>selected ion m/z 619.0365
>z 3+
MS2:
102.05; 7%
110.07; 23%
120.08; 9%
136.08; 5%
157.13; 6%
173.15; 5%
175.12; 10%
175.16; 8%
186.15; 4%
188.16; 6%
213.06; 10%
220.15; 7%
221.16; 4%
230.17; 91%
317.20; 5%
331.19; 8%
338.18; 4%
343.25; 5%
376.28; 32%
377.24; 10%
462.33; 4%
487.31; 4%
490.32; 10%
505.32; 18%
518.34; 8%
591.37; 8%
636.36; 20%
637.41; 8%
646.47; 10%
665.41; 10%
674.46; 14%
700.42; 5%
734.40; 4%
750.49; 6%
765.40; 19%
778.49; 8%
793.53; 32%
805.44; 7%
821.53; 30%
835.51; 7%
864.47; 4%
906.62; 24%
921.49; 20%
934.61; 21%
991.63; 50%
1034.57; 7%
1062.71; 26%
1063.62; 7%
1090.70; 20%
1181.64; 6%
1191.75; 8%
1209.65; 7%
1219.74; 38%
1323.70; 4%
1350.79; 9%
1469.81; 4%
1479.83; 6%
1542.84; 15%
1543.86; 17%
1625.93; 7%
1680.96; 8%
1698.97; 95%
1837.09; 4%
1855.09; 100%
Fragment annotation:
y1 +K[TMT6plex] 376.28
y2 +E 505.32
y3 +M 636.36
y4 +E 765.40
y5 +V 864.47
y6 +G 921.49
y7 +L 1034.57
y8 +F 1181.64
b1 +[TMT6plex]-S 317.20
b2 +K[TMT6plex] 674.46
b3 +F 821.53
b4 +L 934.61
b5 +G 991.63
b6 +V 1090.70
b7 +E 1219.74
b8 +M 1350.79
b9 +E 1479.83
y2-H2O 487.31
a2 646.47
a3 793.53
a4 906.62
a6 1062.71
a7 1191.75
p 1855.09
E immonium 102.05
F immonium 120.08
tag ion 230.17
Rank 1: [TMT6plex]-SK[TMT6plex]FLGVEMEK[TMT6plex]
Certainty: 99%
Alternatives: none
Chemical formula: C76[13C]12H146N15[15N]3O22S
Calculated monoisotopic mass: 1854.0893 Da
Precursor mass error: -0.9 ppm
Cleavages seen: 9 of 9
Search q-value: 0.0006
Protein: Ras GTPase-activating-like protein IQGAP2 (IQGAP2, Q13576)
Measured neutral mass: 1854.088 Da
Order taken from the database: none

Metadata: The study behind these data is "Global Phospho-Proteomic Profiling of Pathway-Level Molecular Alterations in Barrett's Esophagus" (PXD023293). The material is from Homo sapiens. The sample: material: esophageal biopsy; multiplexed: Barrett's esophagus, paired adjacent normal and non-Barrett's control biopsies. Digestion protease: trypsin. These spectra were measured on Q Exactive HF-X. Peaks come from MaxQuant's processed lists, in which most multiply charged fragments are given as 1+.